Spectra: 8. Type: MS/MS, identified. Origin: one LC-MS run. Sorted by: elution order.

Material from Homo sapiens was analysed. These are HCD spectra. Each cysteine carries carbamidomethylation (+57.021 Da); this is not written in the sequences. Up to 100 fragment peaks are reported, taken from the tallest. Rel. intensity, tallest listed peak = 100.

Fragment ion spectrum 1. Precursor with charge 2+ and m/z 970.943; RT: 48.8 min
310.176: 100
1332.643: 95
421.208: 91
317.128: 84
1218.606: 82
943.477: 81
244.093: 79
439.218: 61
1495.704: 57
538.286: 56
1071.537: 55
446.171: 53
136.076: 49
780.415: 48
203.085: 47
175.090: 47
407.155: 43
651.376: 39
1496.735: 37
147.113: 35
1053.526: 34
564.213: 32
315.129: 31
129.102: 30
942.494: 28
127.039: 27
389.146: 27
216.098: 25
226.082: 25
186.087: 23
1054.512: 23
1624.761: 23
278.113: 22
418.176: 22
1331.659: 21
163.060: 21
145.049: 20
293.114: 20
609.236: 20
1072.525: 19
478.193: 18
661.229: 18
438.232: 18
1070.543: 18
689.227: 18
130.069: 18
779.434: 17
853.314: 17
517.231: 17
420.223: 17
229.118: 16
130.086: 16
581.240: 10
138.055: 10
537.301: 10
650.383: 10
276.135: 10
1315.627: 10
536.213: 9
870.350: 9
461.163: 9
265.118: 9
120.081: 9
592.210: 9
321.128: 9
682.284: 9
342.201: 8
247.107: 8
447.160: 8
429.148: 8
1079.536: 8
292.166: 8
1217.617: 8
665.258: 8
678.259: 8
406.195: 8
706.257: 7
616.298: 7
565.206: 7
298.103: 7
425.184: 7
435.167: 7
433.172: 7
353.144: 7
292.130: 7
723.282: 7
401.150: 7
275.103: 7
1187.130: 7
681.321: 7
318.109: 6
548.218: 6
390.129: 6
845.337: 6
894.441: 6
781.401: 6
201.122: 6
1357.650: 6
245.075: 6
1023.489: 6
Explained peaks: imm. F = 120.08, y1-H2O = 129.10, y1-NH3 = 130.09, imm. Y = 136.08, y1 = 147.11, a2 = 175.09, internal AN = 186.09, internal VQ[+0.9840]-CO = 201.12, b2 = 203.09, internal NE-CO = 216.10, internal NE-H2O = 226.08, internal VQ[+0.9840] = 229.12, internal NE = 244.09, internal EY-CO = 265.12, internal EY-H2O = 275.10, internal FQ = 276.14, internal YN = 278.11, internal QY = 292.13, y2-H2O = 292.17, internal EY = 293.11, y2 = 310.18, internal ANE = 315.13, b3 = 317.13, internal ELV = 342.20, internal NEY-H2O = 389.15, internal YEL = 406.20, internal NEY = 407.16, a4 = 418.18, y3-H2O = 421.21, internal YNF = 425.18, b4-NH3 = 429.15, y3 = 439.22, b4 = 446.17, internal ANEY = 478.19, y4 = 538.29, a5 = 581.24, b5-NH3 = 592.21, b5 = 609.24, y5 = 651.38, b6-NH3 = 706.26, b6 = 723.28, y6 = 780.42, b7-NH3 = 853.31, b7 = 870.35, y7 = 943.48, y8-H2O = 1053.53, y8-NH3 = 1054.51, y8 = 1071.54, y9 = 1218.61, y10-NH3 = 1315.63, y10 = 1332.64, y11 = 1495.70, y12 = 1624.76
Best hit: MANEYNFQYELVQ[+0.9840]YK
P(correct): 99%

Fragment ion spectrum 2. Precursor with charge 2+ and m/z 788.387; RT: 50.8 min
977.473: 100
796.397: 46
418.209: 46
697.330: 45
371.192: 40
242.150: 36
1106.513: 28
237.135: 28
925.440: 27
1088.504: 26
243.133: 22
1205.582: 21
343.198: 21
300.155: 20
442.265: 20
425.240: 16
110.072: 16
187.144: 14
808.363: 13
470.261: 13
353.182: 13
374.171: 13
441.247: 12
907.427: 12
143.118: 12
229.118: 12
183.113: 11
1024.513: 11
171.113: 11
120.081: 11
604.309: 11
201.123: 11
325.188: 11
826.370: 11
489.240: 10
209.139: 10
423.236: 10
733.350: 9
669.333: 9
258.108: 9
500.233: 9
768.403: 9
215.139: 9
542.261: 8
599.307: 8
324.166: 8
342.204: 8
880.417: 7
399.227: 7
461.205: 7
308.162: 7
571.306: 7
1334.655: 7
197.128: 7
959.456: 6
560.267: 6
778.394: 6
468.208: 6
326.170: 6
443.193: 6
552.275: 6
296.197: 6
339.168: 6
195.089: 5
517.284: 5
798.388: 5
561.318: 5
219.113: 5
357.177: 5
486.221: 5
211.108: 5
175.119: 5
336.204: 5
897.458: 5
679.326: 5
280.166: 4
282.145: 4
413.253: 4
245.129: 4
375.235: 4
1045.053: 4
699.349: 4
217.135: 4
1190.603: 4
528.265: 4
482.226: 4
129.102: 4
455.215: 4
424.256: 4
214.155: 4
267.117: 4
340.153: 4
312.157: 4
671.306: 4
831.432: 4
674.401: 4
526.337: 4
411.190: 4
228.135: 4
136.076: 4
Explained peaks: imm. H = 110.07, imm. F = 120.08, imm. Y = 136.08, a3 = 214.16, b3 = 242.15, internal GLE-H2O = 282.15, internal GLE = 300.16, internal VEP-H2O = 308.16, internal SVH = 324.17, internal VEP = 326.17, internal VHV = 336.20, internal LEV = 342.20, a4 = 343.20, b4-H2O = 353.18, b4 = 371.19, internal EPF = 374.17, internal GLEV = 399.23, y3 = 418.21, internal SVHV = 423.24, a5 = 442.27, internal EVEP = 455.22, internal PFES = 461.21, b5 = 470.26, y8++ = 489.24, y4 = 517.28, internal PFESV = 560.27, a6 = 571.31, b6 = 599.31, y5 = 604.31, internal PFESVH = 697.33, y6 = 733.35, y7 = 880.42, y8-H2O = 959.46, y8 = 977.47, y9-H2O = 1088.50, y9 = 1106.51, y10 = 1205.58
Best hit: AGLEVEPFESVHVY
P(correct): 99%

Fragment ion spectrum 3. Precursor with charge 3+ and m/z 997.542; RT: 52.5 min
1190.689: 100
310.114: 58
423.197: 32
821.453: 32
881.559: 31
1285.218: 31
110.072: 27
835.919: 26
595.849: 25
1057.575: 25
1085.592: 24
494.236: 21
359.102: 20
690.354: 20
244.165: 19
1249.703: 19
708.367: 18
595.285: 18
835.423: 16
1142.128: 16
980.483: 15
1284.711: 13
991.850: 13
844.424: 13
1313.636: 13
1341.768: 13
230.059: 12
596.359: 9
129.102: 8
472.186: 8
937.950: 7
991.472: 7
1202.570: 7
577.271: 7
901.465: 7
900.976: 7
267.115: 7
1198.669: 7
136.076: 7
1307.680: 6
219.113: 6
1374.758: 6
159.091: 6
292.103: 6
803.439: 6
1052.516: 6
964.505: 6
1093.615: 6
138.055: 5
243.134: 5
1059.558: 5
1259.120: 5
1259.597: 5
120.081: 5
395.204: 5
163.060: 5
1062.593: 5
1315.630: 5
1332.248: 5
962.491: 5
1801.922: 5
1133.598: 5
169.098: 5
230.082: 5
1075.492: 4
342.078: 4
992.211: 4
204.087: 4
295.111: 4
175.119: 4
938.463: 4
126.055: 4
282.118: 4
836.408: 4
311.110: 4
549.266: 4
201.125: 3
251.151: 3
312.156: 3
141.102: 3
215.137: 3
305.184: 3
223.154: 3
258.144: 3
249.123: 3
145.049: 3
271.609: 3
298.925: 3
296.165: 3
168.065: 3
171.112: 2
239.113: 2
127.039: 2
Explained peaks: imm. H = 110.07, y1-H2O = 129.10, internal TL = 215.14, internal HL-CO = 223.15, internal HT = 239.11, y2 = 244.17, internal HL = 251.15, a3 = 282.12, b3-H2O = 292.10, b3 = 310.11, a4 = 395.20, b4 = 423.20, b5 = 494.24, b6-H2O = 577.27, b6 = 595.29, y11++ = 595.85, b7-H2O = 690.35, b7 = 708.37, b8-H2O = 803.44, b8 = 821.45, b16-H2O++ = 835.42, b16-H2O++ isotope = 835.92, b16++ = 844.42, y8 = 881.56, b17++ = 900.98, y20++ = 1085.59, y21++ = 1142.13, y11 = 1190.69, y22++ = 1198.67, y24++ = 1284.71, y24++ isotope = 1285.22, y25-H2O++ = 1332.25
Best hit: DGHLATLLPMLHTESALPPDGRPTLLPK
P(correct): 90%

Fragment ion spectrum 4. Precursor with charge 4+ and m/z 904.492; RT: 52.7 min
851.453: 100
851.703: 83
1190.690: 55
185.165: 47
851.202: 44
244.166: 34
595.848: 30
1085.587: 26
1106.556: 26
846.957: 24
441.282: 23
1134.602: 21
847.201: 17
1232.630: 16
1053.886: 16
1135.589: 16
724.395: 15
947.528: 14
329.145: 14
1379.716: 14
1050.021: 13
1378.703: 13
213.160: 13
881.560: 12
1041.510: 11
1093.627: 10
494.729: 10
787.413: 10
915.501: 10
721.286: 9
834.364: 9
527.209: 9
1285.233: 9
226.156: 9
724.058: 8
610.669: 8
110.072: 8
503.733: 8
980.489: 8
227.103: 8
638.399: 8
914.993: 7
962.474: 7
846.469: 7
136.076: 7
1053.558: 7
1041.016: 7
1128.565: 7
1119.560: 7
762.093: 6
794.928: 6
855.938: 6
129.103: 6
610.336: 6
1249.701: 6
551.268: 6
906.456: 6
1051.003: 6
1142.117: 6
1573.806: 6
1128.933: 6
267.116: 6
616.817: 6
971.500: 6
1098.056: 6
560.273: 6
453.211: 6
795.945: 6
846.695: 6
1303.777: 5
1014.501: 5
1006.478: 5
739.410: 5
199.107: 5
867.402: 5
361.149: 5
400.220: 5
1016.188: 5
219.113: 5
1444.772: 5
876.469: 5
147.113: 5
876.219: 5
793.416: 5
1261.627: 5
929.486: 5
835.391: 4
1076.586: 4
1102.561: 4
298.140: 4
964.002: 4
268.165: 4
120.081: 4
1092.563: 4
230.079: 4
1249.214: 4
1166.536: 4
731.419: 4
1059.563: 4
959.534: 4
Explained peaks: imm. H = 110.07, y1-H2O = 129.10, y1 = 147.11, a2 = 185.17, b2 = 213.16, y2-H2O = 226.16, y2 = 244.17, internal PEA = 298.14, y8++ = 441.28, internal PEAND = 527.21, y11++ = 595.85, y17+++ = 610.34, y17+++ isotope = 610.67, y20+++ = 724.06, y20+++ isotope = 724.40, y14++ = 731.42, y15++ = 795.95, y16++ = 846.47, y32++++ = 851.20, y32++++ isotope = 851.45, y32++++ 2nd isotope = 851.70, y8 = 881.56, y17++ = 914.99, y17++ isotope = 915.50, y20-H2O++ = 1076.59, y20++ = 1085.59, y10 = 1093.63, y32+++ = 1134.60, y11 = 1190.69, y12 = 1303.78, b14 = 1444.77
Best hit: IVPEANDGHLATLLPMLHTESALPPDGRPTLLPK picked at isotope +1
P(correct): 90%

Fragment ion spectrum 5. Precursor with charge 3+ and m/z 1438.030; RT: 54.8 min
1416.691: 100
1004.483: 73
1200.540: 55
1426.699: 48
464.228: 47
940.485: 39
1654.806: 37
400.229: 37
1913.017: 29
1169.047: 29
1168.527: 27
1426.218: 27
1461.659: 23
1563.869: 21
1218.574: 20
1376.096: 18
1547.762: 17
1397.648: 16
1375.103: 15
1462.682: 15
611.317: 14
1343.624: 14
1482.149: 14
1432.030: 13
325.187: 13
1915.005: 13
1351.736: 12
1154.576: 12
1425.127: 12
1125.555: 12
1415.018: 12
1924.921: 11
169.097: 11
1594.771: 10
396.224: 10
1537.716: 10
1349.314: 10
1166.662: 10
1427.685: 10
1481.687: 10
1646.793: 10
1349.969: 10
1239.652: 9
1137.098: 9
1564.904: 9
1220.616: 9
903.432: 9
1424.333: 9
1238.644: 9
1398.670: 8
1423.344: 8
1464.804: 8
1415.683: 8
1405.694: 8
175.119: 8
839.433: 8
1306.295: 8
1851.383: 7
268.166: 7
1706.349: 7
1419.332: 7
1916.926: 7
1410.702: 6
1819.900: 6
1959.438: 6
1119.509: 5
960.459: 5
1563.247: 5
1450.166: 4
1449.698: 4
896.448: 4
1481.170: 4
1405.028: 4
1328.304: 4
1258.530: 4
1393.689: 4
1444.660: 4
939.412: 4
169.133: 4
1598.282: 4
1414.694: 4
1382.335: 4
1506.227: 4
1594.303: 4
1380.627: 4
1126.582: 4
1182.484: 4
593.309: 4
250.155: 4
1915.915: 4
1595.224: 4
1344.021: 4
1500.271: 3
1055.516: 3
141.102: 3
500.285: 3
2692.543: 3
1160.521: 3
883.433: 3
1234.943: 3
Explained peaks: a2 = 141.10, b2 = 169.10, y1 = 175.12, b3-H2O = 250.16, b3 = 268.17, internal PVQ = 325.19, b4 = 396.22, y4-CH4SO = 400.23, y4 = 464.23, b6-H2O = 593.31, b6 = 611.32, y8-CH4SO = 839.43, b9 = 883.43, y8 = 903.43, y9-CH4SO = 940.49, y9 = 1004.48, y10-CH4SO = 1055.52, y10 = 1119.51, b11 = 1125.56, b21++ = 1137.10, y11-CH4SO = 1154.58, y20++ = 1200.54, y11 = 1218.57, b12-H2O = 1220.62, b12 = 1238.64, b12 isotope = 1239.65, b13 = 1351.74, y23++ = 1375.10, precursor-CH4SO+++ = 1416.69, b25++ = 1426.22, precursor-H2O+++ = 1432.03, y13-NH3 = 1444.66, y13 = 1461.66, b14 = 1464.80, y25++ = 1481.17, y26++ = 1537.72, b27++ = 1547.76, b15 = 1563.87, b29++ = 1654.81, y29-H2O++ = 1706.35, y32++ = 1851.38, b18 = 1913.02, b34-H2O++ = 1915.92, b34++ = 1924.92
Best hit: APVQSQGSQNKLLLVSFDGFRWNYDQDVDTPNLDAM[+15.9949]AR
P(correct): 99%

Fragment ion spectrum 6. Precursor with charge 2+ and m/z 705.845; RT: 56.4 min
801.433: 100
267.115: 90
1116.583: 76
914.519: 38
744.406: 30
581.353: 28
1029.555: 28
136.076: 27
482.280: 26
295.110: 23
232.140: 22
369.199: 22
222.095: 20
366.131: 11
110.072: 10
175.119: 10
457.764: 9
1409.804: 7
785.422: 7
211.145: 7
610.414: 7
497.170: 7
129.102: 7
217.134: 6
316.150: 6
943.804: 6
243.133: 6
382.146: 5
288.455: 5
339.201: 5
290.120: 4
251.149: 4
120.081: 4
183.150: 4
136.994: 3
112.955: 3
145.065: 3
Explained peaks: imm. H = 110.07, imm. Y = 136.08, y1 = 175.12, y2 = 232.14, internal IH = 251.15, a2 = 267.12, b2 = 295.11, internal SDL = 316.15, internal YSD = 366.13, y3 = 369.20, b3 = 382.15, y8++ = 457.76, y4 = 482.28, b4 = 497.17, y5 = 581.35, y6 = 744.41, y7 = 801.43, y8 = 914.52, y9 = 1029.56, y10 = 1116.58
Best hit: MYSDLGYVIHGR
P(correct): 99%

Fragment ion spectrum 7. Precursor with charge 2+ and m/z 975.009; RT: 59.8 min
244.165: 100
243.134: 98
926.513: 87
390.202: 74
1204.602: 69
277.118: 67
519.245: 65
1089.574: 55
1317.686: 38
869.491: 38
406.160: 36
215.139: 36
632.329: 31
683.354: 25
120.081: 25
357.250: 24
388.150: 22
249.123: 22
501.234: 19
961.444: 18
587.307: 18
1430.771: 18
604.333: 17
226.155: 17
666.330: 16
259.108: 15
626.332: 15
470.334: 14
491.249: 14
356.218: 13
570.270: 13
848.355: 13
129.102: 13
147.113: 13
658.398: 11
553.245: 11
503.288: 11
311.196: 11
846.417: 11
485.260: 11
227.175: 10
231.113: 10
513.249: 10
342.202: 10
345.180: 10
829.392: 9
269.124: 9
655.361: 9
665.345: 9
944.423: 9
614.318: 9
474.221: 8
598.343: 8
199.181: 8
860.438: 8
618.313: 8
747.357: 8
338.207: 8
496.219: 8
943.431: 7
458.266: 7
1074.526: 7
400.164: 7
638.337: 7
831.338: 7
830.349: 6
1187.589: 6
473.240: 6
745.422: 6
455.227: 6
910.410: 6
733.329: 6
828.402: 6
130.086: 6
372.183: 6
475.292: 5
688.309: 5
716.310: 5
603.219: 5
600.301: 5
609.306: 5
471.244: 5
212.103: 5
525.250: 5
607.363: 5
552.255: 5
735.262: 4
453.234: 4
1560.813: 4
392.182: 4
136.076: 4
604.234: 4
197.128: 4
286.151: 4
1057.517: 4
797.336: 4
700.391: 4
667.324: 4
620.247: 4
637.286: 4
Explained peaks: imm. F = 120.08, y1-H2O = 129.10, y1-NH3 = 130.09, imm. Y = 136.08, y1 = 147.11, internal LL-CO = 199.18, internal PN = 212.10, a2 = 215.14, y2-H2O = 226.16, internal LL = 227.18, b2 = 243.13, y2 = 244.17, internal EF-CO = 249.12, internal EF-H2O = 259.11, internal GPN = 269.12, internal EF = 277.12, internal ELL-H2O = 338.21, internal LLD = 342.20, internal ELL = 356.22, y3 = 357.25, internal EFE-H2O = 388.15, b3 = 390.20, internal LDY = 392.18, internal PNGM = 400.16, internal EFE = 406.16, y4 = 470.33, internal ELLD = 471.24, a4 = 491.25, b4-H2O = 501.23, internal FELL = 503.29, internal PNGML = 513.25, b4 = 519.25, a5 = 604.33, b5-H2O = 614.32, internal PNGMLL = 626.33, b5 = 632.33, y6 = 658.40, b7 = 860.44, y8 = 869.49, y9 = 926.51, y10 = 1089.57, y11 = 1204.60, y12 = 1317.69, y13 = 1430.77
Best hit: IEFELLDYGPNGMLLPK
P(correct): 99%

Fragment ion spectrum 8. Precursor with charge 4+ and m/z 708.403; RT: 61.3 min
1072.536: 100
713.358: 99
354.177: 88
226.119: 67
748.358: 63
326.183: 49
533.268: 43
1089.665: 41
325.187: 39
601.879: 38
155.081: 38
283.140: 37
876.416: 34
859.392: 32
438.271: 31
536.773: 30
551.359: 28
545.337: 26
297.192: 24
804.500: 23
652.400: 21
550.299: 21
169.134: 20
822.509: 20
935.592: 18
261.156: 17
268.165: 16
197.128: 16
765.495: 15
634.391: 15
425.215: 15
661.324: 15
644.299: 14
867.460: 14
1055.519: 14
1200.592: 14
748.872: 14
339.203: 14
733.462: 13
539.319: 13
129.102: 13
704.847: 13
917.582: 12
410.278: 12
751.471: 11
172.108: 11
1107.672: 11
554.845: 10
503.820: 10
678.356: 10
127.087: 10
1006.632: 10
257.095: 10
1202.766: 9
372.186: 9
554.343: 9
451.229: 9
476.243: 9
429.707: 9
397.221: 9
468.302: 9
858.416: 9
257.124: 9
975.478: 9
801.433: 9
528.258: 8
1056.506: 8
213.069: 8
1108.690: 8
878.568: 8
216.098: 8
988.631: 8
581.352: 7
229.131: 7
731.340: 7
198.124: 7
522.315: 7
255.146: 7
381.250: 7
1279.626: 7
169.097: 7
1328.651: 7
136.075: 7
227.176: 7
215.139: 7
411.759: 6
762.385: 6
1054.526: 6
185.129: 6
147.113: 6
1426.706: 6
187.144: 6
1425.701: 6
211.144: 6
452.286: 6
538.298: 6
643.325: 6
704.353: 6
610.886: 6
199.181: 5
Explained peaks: a2 = 127.09, y1-H2O = 129.10, y1 = 147.11, b2 = 155.08, internal PA = 169.10, internal PV-CO = 169.13, internal AL = 185.13, internal LT-CO = 187.14, internal PV = 197.13, a3 = 198.12, internal LL-CO = 199.18, internal LT = 215.14, internal QS = 216.10, b3 = 226.12, internal LL = 227.18, internal GAGA = 257.12, y2 = 261.16, internal PAV = 268.17, internal PGAG = 283.14, a4 = 297.19, b4 = 325.19, internal LAPG = 339.20, internal PGAGA = 354.18, y3-NH3 = 372.19, internal PAVL = 381.25, a5 = 410.28, y8-H2O++ = 429.71, b5 = 438.27, internal PGAGAP = 451.23, y4 = 476.24, y10-NH3++ = 528.26, y5 = 533.27, y10++ = 536.77, b6 = 551.36, b7-H2O = 634.39, y6-NH3 = 644.30, b7 = 652.40, y6 = 661.32, y15-H2O++ = 704.35, y15-NH3++ = 704.85, y15++ = 713.36, b8-H2O = 733.46, y7 = 748.36, y16++ = 748.87, b8 = 751.47, b9-H2O = 804.50, b9 = 822.51, y8-NH3 = 859.39, y8 = 876.42, b10-H2O = 917.58, b10 = 935.59, y9 = 975.48, b11 = 1006.63, y10-H2O = 1054.53, y10-NH3 = 1055.52, y10 = 1072.54, b12-H2O = 1089.67, b12 = 1107.67, y12 = 1200.59, y14 = 1328.65, y15 = 1425.70, y15 isotope = 1426.71
Best hit: GPAVLLTVALATLLAPGAGAPVQSQGSQNK picked at isotope +1
P(correct): 90%